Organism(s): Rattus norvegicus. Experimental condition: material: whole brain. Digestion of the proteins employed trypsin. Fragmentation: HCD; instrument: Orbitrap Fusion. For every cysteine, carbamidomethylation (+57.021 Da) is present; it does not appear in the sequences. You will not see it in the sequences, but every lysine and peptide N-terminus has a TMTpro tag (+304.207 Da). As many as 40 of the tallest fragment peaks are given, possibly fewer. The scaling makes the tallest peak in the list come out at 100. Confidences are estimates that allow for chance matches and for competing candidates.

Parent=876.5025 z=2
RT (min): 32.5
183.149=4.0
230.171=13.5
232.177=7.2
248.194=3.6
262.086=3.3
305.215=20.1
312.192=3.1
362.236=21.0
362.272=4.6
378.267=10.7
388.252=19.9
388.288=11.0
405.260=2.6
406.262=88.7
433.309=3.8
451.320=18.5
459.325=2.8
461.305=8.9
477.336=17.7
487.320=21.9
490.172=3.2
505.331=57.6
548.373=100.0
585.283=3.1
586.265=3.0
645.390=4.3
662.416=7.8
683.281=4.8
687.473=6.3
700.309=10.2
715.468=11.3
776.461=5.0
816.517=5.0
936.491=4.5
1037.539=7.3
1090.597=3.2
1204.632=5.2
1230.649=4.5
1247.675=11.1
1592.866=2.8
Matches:
  TVPLTCNNPK, 99%
PTMs: only the fixed ones
Molecular formula: C64[13C]14H132N16[15N]4O22S
Monoisotopic mass: 1750.9897 Da
Mass error: +0.4 ppm
Matched intensity: 80%
Backbone bonds with an ion: 8 of 9
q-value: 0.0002
Observed mass: 1750.990 Da
Labelled peaks:
451.320,y1
548.373,y2
662.416,y3
776.461,y4
936.491,y5
1037.539,y6
1247.675,y8
406.262,b1
505.331,b2
715.468,b4
816.517,b5
1090.597,b7
1204.632,b8
433.309,y1-H2O
645.390,y3-NH3
1230.649,y8-NH3
487.320,b2-H2O
378.267,a1
477.336,a2
687.473,a4
262.086,internal-TC
312.192,internal-PLT
490.172,internal-TCNN
586.265,internal-PLTCN
700.309,internal-PLTCNN
305.215,cleaved tag